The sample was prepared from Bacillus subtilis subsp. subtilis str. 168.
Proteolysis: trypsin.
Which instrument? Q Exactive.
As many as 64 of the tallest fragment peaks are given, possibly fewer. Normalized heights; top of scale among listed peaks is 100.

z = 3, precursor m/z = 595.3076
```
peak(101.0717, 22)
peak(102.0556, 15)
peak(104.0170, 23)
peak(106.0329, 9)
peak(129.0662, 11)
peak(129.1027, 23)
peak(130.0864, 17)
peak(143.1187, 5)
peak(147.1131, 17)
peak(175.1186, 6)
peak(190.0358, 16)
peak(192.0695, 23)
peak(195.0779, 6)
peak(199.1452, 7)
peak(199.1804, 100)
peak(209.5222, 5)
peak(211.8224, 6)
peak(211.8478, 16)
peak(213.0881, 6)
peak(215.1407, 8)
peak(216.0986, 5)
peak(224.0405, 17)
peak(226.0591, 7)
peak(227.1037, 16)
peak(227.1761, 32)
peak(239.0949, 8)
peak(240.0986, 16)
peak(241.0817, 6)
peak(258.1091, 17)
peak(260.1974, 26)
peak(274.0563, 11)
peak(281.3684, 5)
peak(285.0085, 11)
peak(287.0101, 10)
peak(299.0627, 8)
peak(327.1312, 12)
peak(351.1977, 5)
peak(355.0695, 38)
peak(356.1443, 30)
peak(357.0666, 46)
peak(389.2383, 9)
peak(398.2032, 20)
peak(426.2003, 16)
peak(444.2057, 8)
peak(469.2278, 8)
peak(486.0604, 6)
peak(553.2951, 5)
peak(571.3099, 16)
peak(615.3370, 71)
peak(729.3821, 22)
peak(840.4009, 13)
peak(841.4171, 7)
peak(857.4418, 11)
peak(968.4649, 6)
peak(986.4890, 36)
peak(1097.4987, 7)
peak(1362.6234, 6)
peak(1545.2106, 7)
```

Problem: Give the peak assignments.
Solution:
ion	m/z
y1 +K	147.1131
y2 +L	260.1974
y3 +E	389.2383
y5 +PE	615.3370
y6 +N	729.3821
y7 +Q	857.4418
y8 +E	986.4890
b2 +LI	227.1761
b6	571.3099
y1-H2O	129.1027
y1-NH3	130.0864
y8-H2O	968.4649
b6-H2O	553.2951
a2	199.1804
internal-TGG	216.0986
internal-PE	227.1037
internal-QE-H2O	240.0986
internal-QE	258.1091
internal-PEE	356.1443
internal-PEEL	469.2278
imm(Q)	101.0717
imm(E)	102.0556

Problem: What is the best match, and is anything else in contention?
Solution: LIETGGVQEQNPEELK (99%)

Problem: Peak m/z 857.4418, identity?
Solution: At m/z 857.4418 the ion is y7, which denotes the last 7 residues (QNPEELK), charge 1+.

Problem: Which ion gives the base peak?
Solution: The identity of the m/z 199.1804 peak is a2: the first 2 residues (LI), charge 1+, minus CO.

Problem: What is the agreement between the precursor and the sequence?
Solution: With a calculated m/z of 595.3073, the error comes to +0.6 ppm.

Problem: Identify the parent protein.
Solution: Lipoamide acyltransferase component of branched-chain alpha-keto acid dehydrogenase complex (bfmBB, P37942), residues 152 to 167.